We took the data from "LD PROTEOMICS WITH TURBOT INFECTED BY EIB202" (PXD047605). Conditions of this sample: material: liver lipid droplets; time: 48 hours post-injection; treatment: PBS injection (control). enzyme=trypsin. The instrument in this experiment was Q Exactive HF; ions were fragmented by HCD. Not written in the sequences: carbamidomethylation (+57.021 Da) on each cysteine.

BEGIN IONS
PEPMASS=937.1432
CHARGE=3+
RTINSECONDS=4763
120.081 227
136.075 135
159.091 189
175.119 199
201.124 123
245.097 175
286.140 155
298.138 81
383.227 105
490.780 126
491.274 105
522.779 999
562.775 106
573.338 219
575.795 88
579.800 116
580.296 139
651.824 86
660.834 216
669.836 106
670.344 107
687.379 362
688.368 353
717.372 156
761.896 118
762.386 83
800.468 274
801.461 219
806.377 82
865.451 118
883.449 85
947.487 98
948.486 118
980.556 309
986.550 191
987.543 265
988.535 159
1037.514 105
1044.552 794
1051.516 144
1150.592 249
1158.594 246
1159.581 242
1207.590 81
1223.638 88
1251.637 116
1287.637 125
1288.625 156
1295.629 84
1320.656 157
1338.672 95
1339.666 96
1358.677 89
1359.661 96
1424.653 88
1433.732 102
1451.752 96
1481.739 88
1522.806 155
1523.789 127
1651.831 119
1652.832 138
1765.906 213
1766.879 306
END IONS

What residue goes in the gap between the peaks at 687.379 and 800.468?
Measured gap 113.089 versus residue mass 113.084: a match to leucine or isoleucine (L/I).

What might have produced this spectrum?
LGDPAEFAHLVTSLAENPM[+15.9949]INGEVIR
Assignment confidence: near certain

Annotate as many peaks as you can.
175.119 y1, 573.338 y5, 687.379 y6, 800.468 y7, 1044.552 y9, 522.779 y9^2+, 1158.594 y10, 579.800 y10^2+, 1287.637 y11, 1358.677 y12, 286.140 b3, 1051.516 b10, 1150.592 b11, 575.795 b11^2+, 1251.637 b12, 1338.672 b13, 669.836 b13^2+, 1451.752 b14, 1522.806 b15, 761.896 b15^2+, 1651.831 b16, 883.449 b17^2+, 980.556 y9-CH4SO, 490.780 y9-CH4SO^2+, 1339.666 y25-H2O^2+, 1320.656 b13-H2O, 660.834 b13-H2O^2+, 1433.732 b14-H2O, 717.372 b14-H2O^2+, 1223.638 a12, 201.124 internal VT, 245.097 internal PM[+15.9949], 298.138 internal PAE, 120.081 Imm-F, 580.296 y10^2+ iso1, 670.344 b13^2+ iso1, 1652.832 b16 iso1

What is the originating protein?
3-hydroxyacyl-CoA dehydrogenase type-2 (F2P81_011301, A0A6A4STG5), residues 1260 to 1285 (shared; other genes: 1).

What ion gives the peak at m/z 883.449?
Peak m/z 883.449 -> b17^2+: the first 17 residues (LGDPAEFAHLVTSLAEN), charge 2+.

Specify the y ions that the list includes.
y1, y5, y6, y7, y9, y10, y11 and y12.

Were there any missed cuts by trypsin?
None were missed.